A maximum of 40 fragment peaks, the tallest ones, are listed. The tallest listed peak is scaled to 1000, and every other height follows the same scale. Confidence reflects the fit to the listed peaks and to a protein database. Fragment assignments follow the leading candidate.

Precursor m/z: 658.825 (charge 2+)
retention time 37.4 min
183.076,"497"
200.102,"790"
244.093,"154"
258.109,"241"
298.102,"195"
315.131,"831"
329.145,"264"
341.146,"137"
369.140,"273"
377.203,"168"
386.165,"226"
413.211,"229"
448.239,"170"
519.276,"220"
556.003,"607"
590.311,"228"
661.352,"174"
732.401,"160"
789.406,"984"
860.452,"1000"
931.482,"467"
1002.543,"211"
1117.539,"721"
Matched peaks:
m/z 183.076: b2-17
m/z 200.102: b2
m/z 244.093: internal QD
m/z 258.109: internal DAA
m/z 298.102: b3-17
m/z 315.131: b3
m/z 329.145: internal DAAA
m/z 369.140: b4-17
m/z 377.203: y3
m/z 386.165: b4
m/z 448.239: y4
m/z 519.276: y5
m/z 590.311: y6
m/z 661.352: y7
m/z 789.406: y9
m/z 860.452: y10
m/z 931.482: y11
m/z 1117.539: y13
Peptide: AQDAAAGAAAAATEK
Confidence: 0.99
Not ruled out: none in contention
Molecular formula: C53H89N17O22 | Theoretical neutral mass: 1315.6368 Da | Explained intensity: 85% | Backbone bonds with an ion: 10 of 14 | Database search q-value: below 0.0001 | From protein: ADP-ribosylglycohydrolase (CHLRE_11g477950v5, A0A2K3D8I0) | Location: 478-492 | Organism: Chlamydomonas reinhardtii | Stretches of unproven order: A1-Q2, G7-A8, T13-K15

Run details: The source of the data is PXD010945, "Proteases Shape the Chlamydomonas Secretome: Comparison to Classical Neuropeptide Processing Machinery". Sample source (organism): Chlamydomonas reinhardtii. Recorded for this sample: material: soluble secretome of mating gametes; extract: SDS-PAGE gel slice, tryptic digest. Enzyme: trypsin. Instrument = Orbitrap Fusion.